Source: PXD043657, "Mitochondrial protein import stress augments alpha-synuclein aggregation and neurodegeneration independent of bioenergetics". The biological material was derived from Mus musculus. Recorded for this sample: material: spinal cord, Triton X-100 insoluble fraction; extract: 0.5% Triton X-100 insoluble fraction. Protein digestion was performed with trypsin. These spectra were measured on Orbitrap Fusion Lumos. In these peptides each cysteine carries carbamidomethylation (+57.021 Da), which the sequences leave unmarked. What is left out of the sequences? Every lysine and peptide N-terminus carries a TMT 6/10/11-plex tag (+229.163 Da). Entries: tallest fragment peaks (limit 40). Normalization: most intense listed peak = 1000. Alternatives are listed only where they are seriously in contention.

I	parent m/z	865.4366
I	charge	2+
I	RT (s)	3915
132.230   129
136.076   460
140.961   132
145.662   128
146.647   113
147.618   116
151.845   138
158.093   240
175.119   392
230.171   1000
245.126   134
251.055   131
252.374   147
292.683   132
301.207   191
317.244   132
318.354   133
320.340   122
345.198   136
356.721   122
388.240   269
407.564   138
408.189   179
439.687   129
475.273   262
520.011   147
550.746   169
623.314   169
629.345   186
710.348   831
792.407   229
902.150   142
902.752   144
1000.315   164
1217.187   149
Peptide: ASSPGYIDSPTYSR [0.99]
Modifications: only the fixed ones; Elemental formula: C73[13C]4H117N18[15N]O26; Mass error: +3.7 ppm; Backbone bonds with an ion: 8 of 13; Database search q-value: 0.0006; Precursor neutral mass: 1728.859 Da; Order taken from the database: P4-G5, I7-D8, P10-S13
Ion assignments:
mz,ion
136.076,immonium Y
158.093,y1-NH3
175.119,y1
230.171,tag ion
245.126,y2-NH3
301.207,b1
388.240,b2
408.189,y3-NH3
475.273,b3
623.314,y5
629.345,b5
710.348,y6
792.407,b6